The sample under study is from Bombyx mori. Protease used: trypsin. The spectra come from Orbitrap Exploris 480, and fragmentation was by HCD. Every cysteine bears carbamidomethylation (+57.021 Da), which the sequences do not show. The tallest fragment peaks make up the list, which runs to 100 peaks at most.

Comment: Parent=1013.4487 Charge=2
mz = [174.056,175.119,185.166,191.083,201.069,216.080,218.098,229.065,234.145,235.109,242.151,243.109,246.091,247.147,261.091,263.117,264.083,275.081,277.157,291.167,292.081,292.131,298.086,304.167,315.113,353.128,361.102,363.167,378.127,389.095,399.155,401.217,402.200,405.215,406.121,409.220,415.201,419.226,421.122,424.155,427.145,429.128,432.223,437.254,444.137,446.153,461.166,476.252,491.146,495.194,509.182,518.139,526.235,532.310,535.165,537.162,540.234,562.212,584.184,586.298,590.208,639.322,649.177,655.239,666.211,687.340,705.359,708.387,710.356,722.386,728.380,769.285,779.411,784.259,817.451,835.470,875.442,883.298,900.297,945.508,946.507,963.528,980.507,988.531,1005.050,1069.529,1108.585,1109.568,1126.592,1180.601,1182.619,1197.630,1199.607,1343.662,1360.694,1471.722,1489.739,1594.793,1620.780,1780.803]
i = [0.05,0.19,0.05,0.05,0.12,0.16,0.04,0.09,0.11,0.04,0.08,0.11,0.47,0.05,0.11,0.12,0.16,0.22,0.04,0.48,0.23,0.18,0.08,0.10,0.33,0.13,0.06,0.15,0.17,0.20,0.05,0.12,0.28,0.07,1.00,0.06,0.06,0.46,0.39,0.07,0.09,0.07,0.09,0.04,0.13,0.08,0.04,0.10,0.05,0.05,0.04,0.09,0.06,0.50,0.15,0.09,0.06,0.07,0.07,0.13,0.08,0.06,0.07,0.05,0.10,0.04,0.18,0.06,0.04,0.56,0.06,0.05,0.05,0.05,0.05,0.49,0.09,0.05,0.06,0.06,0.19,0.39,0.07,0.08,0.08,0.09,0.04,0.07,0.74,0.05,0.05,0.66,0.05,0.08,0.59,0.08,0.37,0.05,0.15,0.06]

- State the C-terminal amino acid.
  Lysine, written K.

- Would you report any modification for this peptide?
  Yes. Modification entry: oxidation to kynurenine on W11.

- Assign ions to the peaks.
  218.098 a2 | 229.065 b2-NH3 | 234.145 y2 | 235.109 int YA | 242.151 int QL | 246.091 b2 | 261.091 int ME | 264.083 int CM-CO | 275.081 int NC | 291.167 y3 | 292.081 int CM | 292.131 int YQ | 304.167 int LW[Trp->Kynurenin] | 363.167 int AYQ | 378.127 a3 | 389.095 b3-NH3 | 401.217 y4-H2O | 402.200 y4-NH3 | 405.215 int YQL | 406.121 b3 | 419.226 y4 | 421.122 int CME | 424.155 int MEY | 432.223 int QLW[Trp->Kynurenin] | 476.252 int AYQL | 495.194 int MEYA | 532.310 y5 | 535.165 int NCME | 537.162 b4 | 584.184 int CMEY | 649.177 b5-NH3 | 666.211 b5 | 705.359 y6-NH3 | 722.386 y6 | 817.451 y7-H2O | 835.470 y7 | 946.507 y8-NH3 | 963.528 y8 | 1108.585 y9-H2O | 1109.568 y9-NH3 | 1126.592 y9 | 1180.601 y10-NH3 | 1197.630 y10 | 1343.662 y11-NH3 | 1360.694 y11 | 1471.722 y12-H2O | 1489.739 y12 | 1620.780 y13 | 1780.803 y14

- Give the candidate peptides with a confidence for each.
  MNCMEYAYQLW[Trp->Kynurenin]LQGSK (prob. 90%)